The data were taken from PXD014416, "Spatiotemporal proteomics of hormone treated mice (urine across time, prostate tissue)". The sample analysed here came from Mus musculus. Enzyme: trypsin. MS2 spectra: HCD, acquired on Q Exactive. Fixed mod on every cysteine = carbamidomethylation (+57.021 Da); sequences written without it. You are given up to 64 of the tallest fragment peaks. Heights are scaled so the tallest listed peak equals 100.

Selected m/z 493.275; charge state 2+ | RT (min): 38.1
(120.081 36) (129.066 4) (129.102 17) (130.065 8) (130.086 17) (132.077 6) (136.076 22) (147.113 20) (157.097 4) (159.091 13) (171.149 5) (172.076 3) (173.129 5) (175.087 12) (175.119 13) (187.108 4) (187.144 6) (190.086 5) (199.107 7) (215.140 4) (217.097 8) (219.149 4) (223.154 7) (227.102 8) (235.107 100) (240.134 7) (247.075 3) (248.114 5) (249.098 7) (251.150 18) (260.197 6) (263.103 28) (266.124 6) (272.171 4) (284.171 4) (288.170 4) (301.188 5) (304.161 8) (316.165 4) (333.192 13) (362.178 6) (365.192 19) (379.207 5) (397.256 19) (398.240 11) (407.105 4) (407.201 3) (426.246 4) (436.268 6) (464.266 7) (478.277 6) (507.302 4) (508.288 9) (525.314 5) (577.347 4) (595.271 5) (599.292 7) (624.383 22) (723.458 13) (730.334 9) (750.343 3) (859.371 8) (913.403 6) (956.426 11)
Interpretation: DFVVQHLK
Estimated confidence: 0.99
Molecular formula: C46H72N12O12 | Bond coverage: 6 of 7 | Measured neutral mass: 984.535 Da
Identified fragments: 147.113 y1, 260.197 y2, 397.256 y3, 525.314 y4, 624.383 y5, 723.458 y6, 263.103 b2, 129.102 y1-H2O, 130.086 y1-NH3, 507.302 y4-H2O, 508.288 y4-NH3, 235.107 a2, 223.154 HL-CO internal, 251.150 HL internal, 266.124 QH internal, 365.192 VQH internal, 379.207 QHL internal, 478.277 VQHL internal, 120.081 imm F